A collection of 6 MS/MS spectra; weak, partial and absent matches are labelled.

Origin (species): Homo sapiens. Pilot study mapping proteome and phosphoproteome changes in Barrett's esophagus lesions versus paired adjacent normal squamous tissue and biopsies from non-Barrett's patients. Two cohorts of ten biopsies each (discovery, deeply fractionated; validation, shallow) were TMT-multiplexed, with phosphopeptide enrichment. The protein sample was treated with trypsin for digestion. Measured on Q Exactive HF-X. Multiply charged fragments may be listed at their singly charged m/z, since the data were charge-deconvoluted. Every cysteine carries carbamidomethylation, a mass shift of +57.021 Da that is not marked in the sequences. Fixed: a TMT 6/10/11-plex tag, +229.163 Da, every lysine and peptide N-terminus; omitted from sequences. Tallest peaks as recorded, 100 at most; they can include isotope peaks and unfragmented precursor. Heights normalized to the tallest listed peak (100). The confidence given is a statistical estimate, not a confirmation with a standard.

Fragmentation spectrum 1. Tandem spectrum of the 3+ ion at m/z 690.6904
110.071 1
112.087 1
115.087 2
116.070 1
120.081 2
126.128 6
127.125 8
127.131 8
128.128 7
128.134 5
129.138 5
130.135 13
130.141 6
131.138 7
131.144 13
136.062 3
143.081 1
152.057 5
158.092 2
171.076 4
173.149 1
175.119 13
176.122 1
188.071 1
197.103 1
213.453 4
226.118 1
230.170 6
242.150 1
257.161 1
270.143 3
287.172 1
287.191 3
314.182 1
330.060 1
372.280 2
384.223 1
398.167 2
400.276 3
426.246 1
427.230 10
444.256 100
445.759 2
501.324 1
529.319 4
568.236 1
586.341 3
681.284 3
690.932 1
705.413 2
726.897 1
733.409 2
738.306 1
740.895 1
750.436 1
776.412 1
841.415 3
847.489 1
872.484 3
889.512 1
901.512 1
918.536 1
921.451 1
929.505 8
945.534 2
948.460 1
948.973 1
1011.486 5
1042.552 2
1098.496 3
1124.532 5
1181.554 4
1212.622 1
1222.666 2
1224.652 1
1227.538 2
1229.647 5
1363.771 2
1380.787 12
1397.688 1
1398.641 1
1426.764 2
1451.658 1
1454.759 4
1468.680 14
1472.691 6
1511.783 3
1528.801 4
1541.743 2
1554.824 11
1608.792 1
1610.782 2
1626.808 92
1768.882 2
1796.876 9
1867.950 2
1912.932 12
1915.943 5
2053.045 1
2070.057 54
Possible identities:
1) GIEGFRGP[+15.9949]P[+15.9949]GPQGDP[+15.9949]GVR, 75%
Marked peaks: 444.26: y4 | 1626.81: b14 | 2070.06: precursor | 130.14: tag reporter | 175.12: y1 | 131.14: tag reporter | 427.23: y4-NH3 | 1796.88: b16 | 929.51: b7-NH3 | 127.13: tag reporter | 127.13: tag reporter | 131.14: tag reporter | 128.13: tag reporter | 126.13: tag reporter | 130.14: tag reporter | 230.17: cleaved tag | 129.14: tag reporter | 1229.65: b10 | 128.13: tag reporter | 1011.49: y10 | 1124.53: y11 | 171.08: internal-GP[+15.9949] | 529.32: b3 | 1454.76: b12 | 1181.55: y12 | 586.34: b4 | 400.28: b2 | 1511.78: b13 | 270.14: internal-P[+15.9949]GV | 872.48: b6-NH3 | 287.19: b1 | 841.42: y8 | 1541.74: y15 | 733.41: b5 | 120.08: imm F | 158.09: y1-NH3 | 705.41: a5 | 372.28: a2 | 1426.76: a12 | 1042.55: b8-NH3 | 398.17: internal-PQGD | 1768.88: a16 | 568.24: internal-P[+15.9949]GPQGD | 143.08: internal-GP[+15.9949]-CO | 112.09: imm R-NH3 | 1212.62: b10-NH3 | 426.25: y4-H2O | 1608.79: b14-H2O | 226.12: internal-PQ | 176.12: y1 isotope | 257.16: y2-NH3 | 314.18: y3-NH3 | 501.32: a3 | 889.51: b6

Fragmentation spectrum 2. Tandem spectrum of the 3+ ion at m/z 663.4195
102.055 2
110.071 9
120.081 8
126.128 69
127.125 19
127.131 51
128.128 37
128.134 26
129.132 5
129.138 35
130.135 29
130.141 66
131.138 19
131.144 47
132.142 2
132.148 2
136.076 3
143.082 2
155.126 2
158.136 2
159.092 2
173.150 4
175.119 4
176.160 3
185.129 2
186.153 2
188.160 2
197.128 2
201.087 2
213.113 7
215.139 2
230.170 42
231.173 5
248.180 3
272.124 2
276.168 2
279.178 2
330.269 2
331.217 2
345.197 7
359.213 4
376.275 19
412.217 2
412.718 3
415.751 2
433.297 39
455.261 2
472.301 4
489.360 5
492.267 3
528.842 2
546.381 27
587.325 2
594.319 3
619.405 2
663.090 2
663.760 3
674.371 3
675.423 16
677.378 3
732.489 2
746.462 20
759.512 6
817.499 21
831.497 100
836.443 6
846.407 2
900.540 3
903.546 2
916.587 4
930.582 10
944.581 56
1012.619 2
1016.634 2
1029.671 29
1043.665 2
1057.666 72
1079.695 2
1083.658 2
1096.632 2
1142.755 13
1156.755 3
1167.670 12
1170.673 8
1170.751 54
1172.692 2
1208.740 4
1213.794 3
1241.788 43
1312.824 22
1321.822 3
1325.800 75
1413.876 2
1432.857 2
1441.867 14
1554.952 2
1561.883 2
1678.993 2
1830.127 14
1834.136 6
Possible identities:
1) EKDLLLAAELGK isolated at M+1, 99%
Elemental formula: C82[13C]12H162N17[15N]3O25; Monoisotopic mass: 1986.2334 Da; Protein's organism: Homo sapiens; Order not fixed by the main ion series: K2-D3
Marked peaks: 831.50: b3 | 1057.67: b5 | 126.13: tag reporter | 130.14: tag reporter | 944.58: b4 | 1170.75: b6 | 127.13: tag reporter | 131.14: tag reporter | 1241.79: b7 | 230.17: cleaved tag | 433.30: y2 | 128.13: tag reporter | 129.14: tag reporter | 1029.67: a5 | 130.14: tag reporter | 546.38: y3 | 128.13: tag reporter | 1312.82: b8 | 817.50: y6 | 746.46: y5 | 127.13: tag reporter | 131.14: tag reporter | 376.28: y1 | 675.42: y4 | 1441.87: b9 | 1142.76: a6 | 930.58: y7 | 231.17: cleaved tag isotope | 129.13: tag reporter | 359.21: b1 | 916.59: a4 | 1156.76: y9 | 1213.79: a7 | 143.08: internal-AA | 201.09: internal-AE | 1043.67: y8 | 1413.88: a9 | 272.12: internal-AAE | 1554.95: b10 | 102.06: imm E | 132.15: tag reporter isotope | 185.13: internal-LA | 132.14: tag reporter isotope | 331.22: a1

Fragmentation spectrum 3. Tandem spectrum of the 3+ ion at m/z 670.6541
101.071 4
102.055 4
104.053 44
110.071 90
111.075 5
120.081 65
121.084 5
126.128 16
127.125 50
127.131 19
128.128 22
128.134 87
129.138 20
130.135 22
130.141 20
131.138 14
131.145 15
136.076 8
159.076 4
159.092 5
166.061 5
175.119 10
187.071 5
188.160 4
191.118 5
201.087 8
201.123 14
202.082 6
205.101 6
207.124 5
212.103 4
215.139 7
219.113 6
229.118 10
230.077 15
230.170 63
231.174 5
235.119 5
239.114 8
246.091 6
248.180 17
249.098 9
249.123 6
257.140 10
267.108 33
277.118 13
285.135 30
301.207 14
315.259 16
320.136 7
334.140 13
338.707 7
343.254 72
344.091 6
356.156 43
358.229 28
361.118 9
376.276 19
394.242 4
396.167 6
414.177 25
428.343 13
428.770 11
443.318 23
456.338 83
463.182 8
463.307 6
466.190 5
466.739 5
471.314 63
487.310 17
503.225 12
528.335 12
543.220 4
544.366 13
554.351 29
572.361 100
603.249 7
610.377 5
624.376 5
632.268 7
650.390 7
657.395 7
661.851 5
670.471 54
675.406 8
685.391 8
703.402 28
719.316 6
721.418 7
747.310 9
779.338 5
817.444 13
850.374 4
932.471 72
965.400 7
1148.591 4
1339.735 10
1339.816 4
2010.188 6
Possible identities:
1) AGLTMNDIDAFEFHEA, 99%
Elemental formula: C86[13C]4H133N20[15N]O29S; Monoisotopic mass: 2008.9403 Da; Protein's organism: Homo sapiens; Order not fixed by the main ion series: H14-A16
Marked peaks: 572.36: b4 | 110.07: imm H | 128.13: tag reporter | 932.47: b7 | 120.08: imm F | 230.17: cleaved tag | 471.31: b3 | 127.13: tag reporter | 104.05: imm M | 356.16: y3 | 267.11: internal-HE | 285.14: internal-FH | 554.35: b4-H2O | 358.23: b2 | 703.40: b5 | 414.18: internal-EFH | 443.32: a3 | 128.13: tag reporter | 130.14: tag reporter | 129.14: tag reporter | 130.14: tag reporter | 127.13: tag reporter | 126.13: tag reporter | 131.15: tag reporter | 230.08: internal-ND | 131.14: tag reporter | 301.21: b1 | 201.12: internal-DI-CO | 277.12: internal-FE | 334.14: internal-DAF | 544.37: a4 | 817.44: b6 | 503.23: y4 | 229.12: internal-DI | 257.14: internal-FH-CO | 361.12: internal-MND | 249.10: internal-HE-H2O | 239.11: internal-HE-CO | 463.18: internal-DAFE | 685.39: b5-H2O | 675.41: a5 | 201.09: y2-H2O | 215.14: internal-LT | 965.40: y8 | 632.27: y5 | 219.11: internal-AF | 396.17: internal-EFH-H2O | 246.09: internal-MN | 249.12: internal-FE-CO | 202.08: internal-ND-CO | 191.12: internal-AF-CO | 231.17: cleaved tag isotope | 779.34: y6 | 187.07: internal-DA | 111.08: imm H isotope | 121.08: imm F isotope | 159.08: internal-DA-CO | 543.22: internal-EFHE | 102.06: imm E | 850.37: y7

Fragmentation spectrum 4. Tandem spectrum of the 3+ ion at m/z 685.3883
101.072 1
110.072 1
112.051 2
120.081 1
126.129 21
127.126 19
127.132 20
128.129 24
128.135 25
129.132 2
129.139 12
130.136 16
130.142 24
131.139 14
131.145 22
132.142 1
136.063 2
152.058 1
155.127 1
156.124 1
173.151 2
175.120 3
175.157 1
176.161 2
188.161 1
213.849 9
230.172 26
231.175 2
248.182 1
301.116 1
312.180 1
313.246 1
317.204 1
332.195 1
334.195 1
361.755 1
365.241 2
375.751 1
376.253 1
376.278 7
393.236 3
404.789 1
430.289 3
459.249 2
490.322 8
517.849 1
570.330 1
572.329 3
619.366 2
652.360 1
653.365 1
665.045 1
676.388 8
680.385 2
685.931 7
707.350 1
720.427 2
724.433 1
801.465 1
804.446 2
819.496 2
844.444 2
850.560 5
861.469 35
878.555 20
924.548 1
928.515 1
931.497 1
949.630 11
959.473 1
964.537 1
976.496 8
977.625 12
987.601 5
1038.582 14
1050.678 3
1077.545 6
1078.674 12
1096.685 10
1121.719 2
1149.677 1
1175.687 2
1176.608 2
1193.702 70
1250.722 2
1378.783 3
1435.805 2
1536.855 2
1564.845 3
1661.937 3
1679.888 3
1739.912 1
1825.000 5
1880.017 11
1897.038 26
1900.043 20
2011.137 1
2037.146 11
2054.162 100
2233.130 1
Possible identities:
1) YKQVTN[+0.9840]GQGENK, 99%
Elemental formula: C81[13C]12H151N20[15N]3O28; Monoisotopic mass: 2053.1413 Da; Protein's organism: Homo sapiens; Order not fixed by the main ion series: none
Marked peaks: 2054.16: precursor | 1193.70: b6 | 861.47: y6 | 230.17: cleaved tag | 128.14: tag reporter | 128.13: tag reporter | 130.14: tag reporter | 131.15: tag reporter | 126.13: tag reporter | 127.13: tag reporter | 878.56: b3 | 127.13: tag reporter | 130.14: tag reporter | 131.14: tag reporter | 977.63: b4 | 1078.67: b5 | 129.14: tag reporter | 949.63: a4 | 676.39: y4 | 490.32: y2 | 976.50: y7 | 376.28: y1 | 1077.55: y8 | 850.56: a3 | 393.24: b1 | 1050.68: a5 | 1378.78: b8 | 1564.85: b10 | 1661.94: y11 | 1175.69: b6-H2O | 1250.72: b7 | 804.45: y5 | 365.24: a1 | 619.37: y3 | 1536.86: a10 | 844.44: y6-NH3 | 231.18: cleaved tag isotope | 1176.61: y9 | 1435.81: b9 | 129.13: tag reporter | 132.14: tag reporter isotope | 375.75: b2 2+ | 959.47: y7-NH3 | 101.07: imm Q | 301.12: internal-N[+0.9840]GQ

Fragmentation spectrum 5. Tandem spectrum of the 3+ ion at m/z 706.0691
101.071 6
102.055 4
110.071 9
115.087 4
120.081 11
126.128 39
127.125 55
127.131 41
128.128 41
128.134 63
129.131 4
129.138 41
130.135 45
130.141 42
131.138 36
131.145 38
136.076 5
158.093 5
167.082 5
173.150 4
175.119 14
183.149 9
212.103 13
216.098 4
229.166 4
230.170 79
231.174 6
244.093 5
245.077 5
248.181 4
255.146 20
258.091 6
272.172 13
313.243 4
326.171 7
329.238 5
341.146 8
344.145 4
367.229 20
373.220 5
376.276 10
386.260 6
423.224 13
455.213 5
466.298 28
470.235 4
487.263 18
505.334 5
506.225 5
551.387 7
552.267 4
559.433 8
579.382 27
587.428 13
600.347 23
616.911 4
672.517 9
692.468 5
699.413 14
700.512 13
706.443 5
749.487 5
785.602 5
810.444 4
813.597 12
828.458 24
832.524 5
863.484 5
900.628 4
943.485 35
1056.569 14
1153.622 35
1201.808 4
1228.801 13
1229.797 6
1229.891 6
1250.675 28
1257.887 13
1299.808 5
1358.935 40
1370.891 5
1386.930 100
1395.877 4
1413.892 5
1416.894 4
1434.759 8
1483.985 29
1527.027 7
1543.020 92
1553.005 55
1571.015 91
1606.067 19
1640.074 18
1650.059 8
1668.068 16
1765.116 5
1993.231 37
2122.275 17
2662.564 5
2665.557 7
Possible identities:
1) HVILGTQQFKPNEF, 75%
Marked peaks: 230.17: cleaved tag | 128.13: tag reporter | 127.13: tag reporter | 130.14: tag reporter | 130.14: tag reporter | 129.14: tag reporter | 127.13: tag reporter | 128.13: tag reporter | 126.13: tag reporter | 131.15: tag reporter | 131.14: tag reporter | 466.30: b2 | 579.38: b3 | 367.23: b1 | 120.08: imm F | 110.07: imm H | 551.39: a3 | 101.07: imm Q | 231.17: cleaved tag isotope | 692.47: b4 | 506.23: y4 | 863.48: y5 | 832.52: b6-H2O | 749.49: b5 | 129.13: tag reporter | 102.06: imm E

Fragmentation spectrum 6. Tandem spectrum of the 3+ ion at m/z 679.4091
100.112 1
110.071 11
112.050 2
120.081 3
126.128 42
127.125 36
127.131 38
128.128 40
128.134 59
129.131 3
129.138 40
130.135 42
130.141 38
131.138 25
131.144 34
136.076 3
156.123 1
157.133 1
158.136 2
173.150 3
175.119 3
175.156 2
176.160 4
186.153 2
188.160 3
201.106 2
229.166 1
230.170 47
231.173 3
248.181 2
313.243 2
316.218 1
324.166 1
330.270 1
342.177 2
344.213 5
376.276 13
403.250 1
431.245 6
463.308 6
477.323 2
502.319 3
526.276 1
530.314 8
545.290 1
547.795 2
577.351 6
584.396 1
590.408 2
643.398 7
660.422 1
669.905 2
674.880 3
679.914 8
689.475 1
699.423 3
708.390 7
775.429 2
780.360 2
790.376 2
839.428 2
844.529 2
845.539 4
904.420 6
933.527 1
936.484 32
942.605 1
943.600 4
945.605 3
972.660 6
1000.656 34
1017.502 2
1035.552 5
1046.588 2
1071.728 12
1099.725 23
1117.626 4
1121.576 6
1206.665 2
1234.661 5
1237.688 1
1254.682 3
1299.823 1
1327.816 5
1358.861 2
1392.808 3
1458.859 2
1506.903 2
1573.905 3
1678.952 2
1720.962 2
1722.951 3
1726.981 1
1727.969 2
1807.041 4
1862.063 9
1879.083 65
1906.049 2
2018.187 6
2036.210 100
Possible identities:
1) NSVIKVPMMNSK isolated at M+1, 99%
Elemental formula: C81[13C]12H162N19[15N]3O23S2; Monoisotopic mass: 2034.1938 Da; Protein's organism: Homo sapiens; Order not fixed by the main ion series: none
Marked peaks: 128.13: tag reporter | 230.17: cleaved tag | 130.14: tag reporter | 126.13: tag reporter | 128.13: tag reporter | 129.14: tag reporter | 130.14: tag reporter | 127.13: tag reporter | 127.13: tag reporter | 131.14: tag reporter | 1000.66: b5 | 936.48: y6 | 131.14: tag reporter | 1099.73: b6 | 376.28: y1 | 1071.73: a6 | 530.31: b3 | 643.40: b4 | 708.39: y4 | 463.31: y2 | 577.35: y3 | 972.66: a5 | 431.25: b2 | 1035.55: y7 | 344.21: b1 | 1327.82: b8 | 231.17: cleaved tag isotope | 129.13: tag reporter | 1392.81: y8 | 502.32: a3 | 839.43: y5 | 1458.86: b9 | 1299.82: a8 | 316.22: a1 | 403.25: a2